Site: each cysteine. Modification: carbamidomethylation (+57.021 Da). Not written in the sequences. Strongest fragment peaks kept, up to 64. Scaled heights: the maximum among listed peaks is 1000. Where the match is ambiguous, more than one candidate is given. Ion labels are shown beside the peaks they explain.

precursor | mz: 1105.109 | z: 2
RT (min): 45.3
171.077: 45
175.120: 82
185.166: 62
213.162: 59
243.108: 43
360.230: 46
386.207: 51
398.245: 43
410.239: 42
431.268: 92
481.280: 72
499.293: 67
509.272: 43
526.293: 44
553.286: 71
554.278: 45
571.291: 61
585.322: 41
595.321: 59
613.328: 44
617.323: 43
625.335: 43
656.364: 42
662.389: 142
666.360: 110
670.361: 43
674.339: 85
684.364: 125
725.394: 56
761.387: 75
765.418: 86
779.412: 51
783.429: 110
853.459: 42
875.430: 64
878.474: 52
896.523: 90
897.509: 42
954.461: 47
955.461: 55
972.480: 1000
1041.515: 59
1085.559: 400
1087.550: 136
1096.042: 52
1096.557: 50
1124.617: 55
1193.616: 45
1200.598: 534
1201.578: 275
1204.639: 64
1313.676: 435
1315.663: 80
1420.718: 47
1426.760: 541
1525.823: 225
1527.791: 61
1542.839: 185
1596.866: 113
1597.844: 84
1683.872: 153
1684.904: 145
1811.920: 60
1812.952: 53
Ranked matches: unknown

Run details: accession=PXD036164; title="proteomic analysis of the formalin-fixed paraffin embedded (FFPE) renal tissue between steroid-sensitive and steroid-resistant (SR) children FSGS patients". The origin of the sample is Homo sapiens. Sample details: material: kidney biopsy, formalin-fixed paraffin-embedded; clinical group: focal segmental glomerulosclerosis (children). Proteolysis was carried out with trypsin. The mass spectrometer used was Q Exactive HF, with HCD as the fragmentation method.